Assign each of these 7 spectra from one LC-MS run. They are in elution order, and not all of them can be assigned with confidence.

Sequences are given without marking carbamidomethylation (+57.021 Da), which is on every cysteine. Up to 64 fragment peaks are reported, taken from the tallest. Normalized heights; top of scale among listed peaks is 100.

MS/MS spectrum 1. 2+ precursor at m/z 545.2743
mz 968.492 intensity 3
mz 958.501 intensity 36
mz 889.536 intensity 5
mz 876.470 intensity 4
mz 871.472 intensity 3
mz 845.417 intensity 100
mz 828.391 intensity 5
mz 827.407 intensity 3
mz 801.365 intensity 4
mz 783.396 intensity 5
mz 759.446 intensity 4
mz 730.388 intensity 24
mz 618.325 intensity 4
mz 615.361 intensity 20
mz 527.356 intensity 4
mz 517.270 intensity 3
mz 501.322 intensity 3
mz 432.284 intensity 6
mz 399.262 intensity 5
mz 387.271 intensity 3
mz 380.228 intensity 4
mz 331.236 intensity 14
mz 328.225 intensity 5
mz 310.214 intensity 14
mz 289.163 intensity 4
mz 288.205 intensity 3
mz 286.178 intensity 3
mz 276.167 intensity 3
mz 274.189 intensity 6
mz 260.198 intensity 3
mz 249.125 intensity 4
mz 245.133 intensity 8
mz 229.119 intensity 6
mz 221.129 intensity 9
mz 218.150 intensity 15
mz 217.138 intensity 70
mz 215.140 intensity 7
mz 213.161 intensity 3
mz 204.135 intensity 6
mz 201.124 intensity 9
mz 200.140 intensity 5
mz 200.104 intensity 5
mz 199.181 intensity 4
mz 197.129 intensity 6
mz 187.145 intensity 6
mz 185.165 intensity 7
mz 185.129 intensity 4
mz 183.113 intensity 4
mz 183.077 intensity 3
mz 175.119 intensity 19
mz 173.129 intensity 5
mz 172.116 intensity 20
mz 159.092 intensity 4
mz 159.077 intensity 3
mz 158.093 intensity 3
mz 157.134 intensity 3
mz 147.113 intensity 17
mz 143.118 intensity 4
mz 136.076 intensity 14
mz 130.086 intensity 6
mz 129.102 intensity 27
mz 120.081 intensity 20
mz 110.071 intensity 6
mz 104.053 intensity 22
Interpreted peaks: 175.119 [y1] | 274.189 [y2] | 387.271 [y3] | 501.322 [y4] | 615.361 [y5] | 730.388 [y6] | 845.417 [y7] | 958.501 [y8] | 245.133 [b2] | 158.093 [y1-17] | 827.407 [y7-18] | 828.391 [y7-17] | 217.138 [a2] | 185.165 [int LV-28] | 201.124 [int LD-28] | 213.161 [int LV] | 229.119 [int LD] | 104.053 [Imm-M]
Rank 1: MLDDNNLVR
Confidence: 0.99
Intensity explained: 53%
Bond coverage: 8 of 8
Order not shown by the fragments: none

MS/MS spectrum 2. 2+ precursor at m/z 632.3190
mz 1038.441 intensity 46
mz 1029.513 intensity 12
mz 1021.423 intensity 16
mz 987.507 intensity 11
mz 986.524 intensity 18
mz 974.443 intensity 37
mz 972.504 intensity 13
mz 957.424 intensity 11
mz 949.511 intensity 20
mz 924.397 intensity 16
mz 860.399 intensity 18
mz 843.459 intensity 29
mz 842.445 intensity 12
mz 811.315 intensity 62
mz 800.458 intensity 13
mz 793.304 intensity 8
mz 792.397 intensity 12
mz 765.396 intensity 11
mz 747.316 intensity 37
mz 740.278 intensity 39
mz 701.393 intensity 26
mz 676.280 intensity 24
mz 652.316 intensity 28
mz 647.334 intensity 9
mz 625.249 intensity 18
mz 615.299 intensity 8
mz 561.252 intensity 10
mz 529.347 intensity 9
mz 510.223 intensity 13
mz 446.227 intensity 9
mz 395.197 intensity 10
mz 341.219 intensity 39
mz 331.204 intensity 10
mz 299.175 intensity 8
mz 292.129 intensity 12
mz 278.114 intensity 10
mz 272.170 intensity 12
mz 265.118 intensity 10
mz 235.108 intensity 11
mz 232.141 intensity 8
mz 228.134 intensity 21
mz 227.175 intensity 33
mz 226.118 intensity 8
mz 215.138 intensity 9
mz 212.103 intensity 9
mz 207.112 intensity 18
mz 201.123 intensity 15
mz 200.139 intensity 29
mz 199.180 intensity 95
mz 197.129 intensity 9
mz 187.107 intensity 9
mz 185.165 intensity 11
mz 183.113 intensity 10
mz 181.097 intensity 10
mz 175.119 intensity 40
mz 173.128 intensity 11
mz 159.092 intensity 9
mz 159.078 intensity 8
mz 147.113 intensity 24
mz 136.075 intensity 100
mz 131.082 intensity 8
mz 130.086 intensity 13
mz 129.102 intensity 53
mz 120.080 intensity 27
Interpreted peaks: 175.119 [y1] | 232.141 [y2] | 331.204 [y3] | 529.347 [y5] | 701.393 [y7] | 800.458 [y8] | 986.524 [y10] | 278.114 [b2] | 136.075 [Imm-Y]
Rank 1: YNGEVGDVVVGR
Confidence: 0.99
Intensity explained: 18%
Bond coverage: 7 of 11
Order not shown by the fragments: Y1-N2, G3-E4, G6-D7

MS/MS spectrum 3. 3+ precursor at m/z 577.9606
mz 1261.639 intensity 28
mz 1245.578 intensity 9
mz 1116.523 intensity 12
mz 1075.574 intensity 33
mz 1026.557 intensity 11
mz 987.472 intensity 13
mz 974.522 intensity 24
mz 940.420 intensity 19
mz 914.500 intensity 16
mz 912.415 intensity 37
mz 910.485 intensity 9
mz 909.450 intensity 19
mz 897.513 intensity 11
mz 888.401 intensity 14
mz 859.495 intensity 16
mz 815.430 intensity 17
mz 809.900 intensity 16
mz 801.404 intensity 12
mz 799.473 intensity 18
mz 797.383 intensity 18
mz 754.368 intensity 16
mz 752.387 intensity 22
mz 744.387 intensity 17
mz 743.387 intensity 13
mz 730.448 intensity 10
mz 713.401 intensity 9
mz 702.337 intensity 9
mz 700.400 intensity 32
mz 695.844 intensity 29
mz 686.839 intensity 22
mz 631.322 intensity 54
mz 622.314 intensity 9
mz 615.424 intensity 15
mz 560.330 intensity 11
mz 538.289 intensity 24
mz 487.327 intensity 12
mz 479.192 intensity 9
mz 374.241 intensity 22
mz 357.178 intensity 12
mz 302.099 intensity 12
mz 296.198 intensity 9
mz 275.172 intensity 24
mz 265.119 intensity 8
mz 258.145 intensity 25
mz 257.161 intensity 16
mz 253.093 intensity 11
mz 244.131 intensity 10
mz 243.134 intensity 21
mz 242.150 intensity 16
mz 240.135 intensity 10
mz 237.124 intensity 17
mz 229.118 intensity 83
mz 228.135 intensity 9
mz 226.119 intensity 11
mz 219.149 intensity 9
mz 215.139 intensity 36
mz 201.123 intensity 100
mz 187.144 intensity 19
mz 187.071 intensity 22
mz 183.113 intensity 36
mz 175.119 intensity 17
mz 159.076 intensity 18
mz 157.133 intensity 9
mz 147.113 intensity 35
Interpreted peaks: none made
Rank 1: unknown

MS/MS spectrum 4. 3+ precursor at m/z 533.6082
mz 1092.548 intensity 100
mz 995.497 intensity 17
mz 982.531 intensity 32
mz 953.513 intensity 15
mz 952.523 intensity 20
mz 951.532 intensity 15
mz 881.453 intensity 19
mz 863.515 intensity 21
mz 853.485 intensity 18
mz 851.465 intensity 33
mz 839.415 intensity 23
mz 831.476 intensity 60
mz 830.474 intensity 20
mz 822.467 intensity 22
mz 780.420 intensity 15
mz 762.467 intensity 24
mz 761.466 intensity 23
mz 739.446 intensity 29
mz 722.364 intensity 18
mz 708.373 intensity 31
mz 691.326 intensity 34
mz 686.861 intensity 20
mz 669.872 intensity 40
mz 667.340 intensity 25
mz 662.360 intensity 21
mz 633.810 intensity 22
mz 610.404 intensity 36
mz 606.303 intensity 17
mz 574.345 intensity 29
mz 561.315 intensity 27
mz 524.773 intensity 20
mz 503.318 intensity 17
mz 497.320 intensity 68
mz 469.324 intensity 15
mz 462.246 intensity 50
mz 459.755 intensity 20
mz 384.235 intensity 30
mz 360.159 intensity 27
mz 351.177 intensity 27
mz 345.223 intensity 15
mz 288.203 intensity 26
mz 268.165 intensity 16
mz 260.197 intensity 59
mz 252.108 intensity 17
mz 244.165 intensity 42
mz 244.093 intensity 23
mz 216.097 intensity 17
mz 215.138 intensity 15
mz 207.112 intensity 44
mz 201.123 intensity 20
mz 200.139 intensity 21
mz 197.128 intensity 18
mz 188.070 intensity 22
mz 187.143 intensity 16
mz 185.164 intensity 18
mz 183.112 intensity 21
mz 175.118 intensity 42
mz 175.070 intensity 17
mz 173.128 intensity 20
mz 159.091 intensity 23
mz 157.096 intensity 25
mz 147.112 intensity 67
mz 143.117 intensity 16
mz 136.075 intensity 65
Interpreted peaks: 175.118 [y1] | 462.246 [y3] | 561.315 [y4] | 662.360 [y5] | 995.497 [y8] | 1092.548 [y9] | 157.096 [b2] | 606.303 [y10-18^2] | 159.091 [Imm-W]
Rank 1: GVVNHPGEFTVWTR
Confidence: 0.99
Intensity explained: 18%
Bond coverage: 7 of 13
Order not shown by the fragments: G1-V2, V3-H5, G7-F9, W12-T13

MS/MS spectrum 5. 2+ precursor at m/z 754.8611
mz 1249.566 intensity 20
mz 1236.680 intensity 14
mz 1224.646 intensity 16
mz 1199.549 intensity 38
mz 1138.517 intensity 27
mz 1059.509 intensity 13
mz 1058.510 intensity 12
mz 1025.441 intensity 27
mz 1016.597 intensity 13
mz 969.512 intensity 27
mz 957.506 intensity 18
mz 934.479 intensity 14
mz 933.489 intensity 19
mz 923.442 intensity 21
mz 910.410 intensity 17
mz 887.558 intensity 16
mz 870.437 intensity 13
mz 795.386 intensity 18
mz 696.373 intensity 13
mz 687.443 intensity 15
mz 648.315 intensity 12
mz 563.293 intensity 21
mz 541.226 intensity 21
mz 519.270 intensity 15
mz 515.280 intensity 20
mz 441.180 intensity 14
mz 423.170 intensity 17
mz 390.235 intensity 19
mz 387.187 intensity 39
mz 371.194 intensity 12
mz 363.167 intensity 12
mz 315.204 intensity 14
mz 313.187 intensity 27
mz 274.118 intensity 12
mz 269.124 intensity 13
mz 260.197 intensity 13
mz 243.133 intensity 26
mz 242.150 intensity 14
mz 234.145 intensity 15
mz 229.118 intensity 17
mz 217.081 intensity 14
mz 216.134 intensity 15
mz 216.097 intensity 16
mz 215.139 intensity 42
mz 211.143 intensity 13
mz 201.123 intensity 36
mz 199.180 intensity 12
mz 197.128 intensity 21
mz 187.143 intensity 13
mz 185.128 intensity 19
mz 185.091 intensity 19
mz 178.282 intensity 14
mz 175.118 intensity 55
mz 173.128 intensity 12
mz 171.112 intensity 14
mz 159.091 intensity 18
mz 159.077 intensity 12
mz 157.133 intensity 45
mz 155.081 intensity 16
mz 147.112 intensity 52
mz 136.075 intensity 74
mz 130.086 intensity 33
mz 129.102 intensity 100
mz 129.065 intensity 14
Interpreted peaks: 147.112 [y1] | 390.235 [y4] | 519.270 [y5] | 648.315 [y6] | 795.386 [y7] | 910.410 [y8] | 1025.441 [y9] | 1138.517 [y10] | 243.133 [b2] | 371.194 [b3] | 129.102 [y1-18] | 130.086 [y1-17] | 315.204 [y3-18] | 1249.566 [y11-17] | 215.139 [a2]
Rank 1: LEQLDDFEEGSVK
Confidence: 0.99
Intensity explained: 31%
Bond coverage: 9 of 12
Order not shown by the fragments: L1-E2, G10-V12

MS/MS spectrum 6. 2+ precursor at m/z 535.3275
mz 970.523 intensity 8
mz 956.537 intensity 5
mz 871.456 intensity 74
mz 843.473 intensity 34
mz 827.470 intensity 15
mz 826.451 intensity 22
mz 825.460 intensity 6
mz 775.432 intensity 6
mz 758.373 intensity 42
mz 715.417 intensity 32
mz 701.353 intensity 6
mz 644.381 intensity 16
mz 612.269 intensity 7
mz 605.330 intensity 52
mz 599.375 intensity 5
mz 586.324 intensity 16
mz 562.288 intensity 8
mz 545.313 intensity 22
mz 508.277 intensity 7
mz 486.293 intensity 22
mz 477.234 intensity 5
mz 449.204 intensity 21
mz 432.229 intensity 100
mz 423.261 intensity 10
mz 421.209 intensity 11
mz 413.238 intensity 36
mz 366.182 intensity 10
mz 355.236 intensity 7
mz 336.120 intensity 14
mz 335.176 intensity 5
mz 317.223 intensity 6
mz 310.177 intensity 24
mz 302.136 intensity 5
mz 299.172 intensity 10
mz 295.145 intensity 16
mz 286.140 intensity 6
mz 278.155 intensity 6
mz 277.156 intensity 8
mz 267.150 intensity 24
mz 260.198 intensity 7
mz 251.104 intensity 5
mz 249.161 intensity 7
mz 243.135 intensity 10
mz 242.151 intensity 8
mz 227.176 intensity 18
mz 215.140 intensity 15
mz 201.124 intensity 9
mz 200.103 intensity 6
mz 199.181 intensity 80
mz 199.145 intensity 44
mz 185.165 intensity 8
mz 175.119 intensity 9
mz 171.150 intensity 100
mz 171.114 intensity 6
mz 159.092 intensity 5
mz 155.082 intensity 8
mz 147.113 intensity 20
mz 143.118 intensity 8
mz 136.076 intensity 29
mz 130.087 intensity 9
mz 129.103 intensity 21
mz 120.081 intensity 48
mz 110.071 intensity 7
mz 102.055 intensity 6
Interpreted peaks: 147.113 [y1] | 278.155 [y2] | 335.176 [y3] | 432.229 [y4] | 545.313 [y5] | 644.381 [y6] | 715.417 [y7] | 843.473 [y8] | 227.176 [b2] | 355.236 [b3] | 129.103 [y1-18] | 130.087 [y1-17] | 826.451 [y8-17] | 199.181 [a2] | 299.172 [int QAV]
Rank 1: LIQAVLPGMK
Confidence: 0.99
Intensity explained: 33%
Bond coverage: 8 of 9
Order not shown by the fragments: none

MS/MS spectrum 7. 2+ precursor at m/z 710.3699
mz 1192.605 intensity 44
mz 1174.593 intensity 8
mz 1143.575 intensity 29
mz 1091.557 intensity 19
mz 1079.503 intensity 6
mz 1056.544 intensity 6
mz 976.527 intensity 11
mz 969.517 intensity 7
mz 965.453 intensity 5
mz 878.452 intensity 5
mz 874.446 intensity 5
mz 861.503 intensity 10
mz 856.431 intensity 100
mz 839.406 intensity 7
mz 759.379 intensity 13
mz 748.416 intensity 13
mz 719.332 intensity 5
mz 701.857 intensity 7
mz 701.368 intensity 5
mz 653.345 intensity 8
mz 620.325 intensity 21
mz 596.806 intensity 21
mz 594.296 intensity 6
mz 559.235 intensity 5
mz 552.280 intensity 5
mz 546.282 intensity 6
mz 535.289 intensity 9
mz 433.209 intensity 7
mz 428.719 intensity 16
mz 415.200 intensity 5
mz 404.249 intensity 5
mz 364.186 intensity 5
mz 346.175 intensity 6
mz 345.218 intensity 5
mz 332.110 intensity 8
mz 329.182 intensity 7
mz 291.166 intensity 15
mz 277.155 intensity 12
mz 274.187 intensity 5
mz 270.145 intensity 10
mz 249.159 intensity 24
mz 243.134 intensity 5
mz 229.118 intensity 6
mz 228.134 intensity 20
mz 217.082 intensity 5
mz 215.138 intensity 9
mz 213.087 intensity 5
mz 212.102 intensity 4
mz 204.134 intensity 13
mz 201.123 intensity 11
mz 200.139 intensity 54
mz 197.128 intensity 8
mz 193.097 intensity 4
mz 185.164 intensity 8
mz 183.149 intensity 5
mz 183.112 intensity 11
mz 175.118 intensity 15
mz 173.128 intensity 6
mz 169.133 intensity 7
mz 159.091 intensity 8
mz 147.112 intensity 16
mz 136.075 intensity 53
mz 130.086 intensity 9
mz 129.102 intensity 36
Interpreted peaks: 147.112 [y1] | 204.134 [y2] | 291.166 [y3] | 404.249 [y4] | 620.325 [y6] | 748.416 [y7] | 861.503 [y8] | 976.527 [y9] | 1091.557 [y10] | 546.282 [y10^2] | 1192.605 [y11] | 596.806 [y11^2] | 653.345 [y12^2] | 228.134 [b2] | 329.182 [b3] | 559.235 [b5] | 129.102 [y1-18] | 130.086 [y1-17] | 1174.593 [y11-18] | 200.139 [a2] | 701.368 [precursor-18^2] | 701.857 [precursor-17^2] | 332.110 [int TDD]
Rank 1: NLTDDLKSELSGK
Confidence: 0.99
Intensity explained: 43%
Bond coverage: 11 of 12
Order not shown by the fragments: S8-E9

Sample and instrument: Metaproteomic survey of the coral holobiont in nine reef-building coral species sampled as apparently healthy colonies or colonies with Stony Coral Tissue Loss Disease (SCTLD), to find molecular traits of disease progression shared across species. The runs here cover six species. Recorded for this sample: organism: Meandrina meandrites; material: coral nubbin (tissue with skeleton). Proteolysis: trypsin. The instrument used was Orbitrap Fusion Lumos.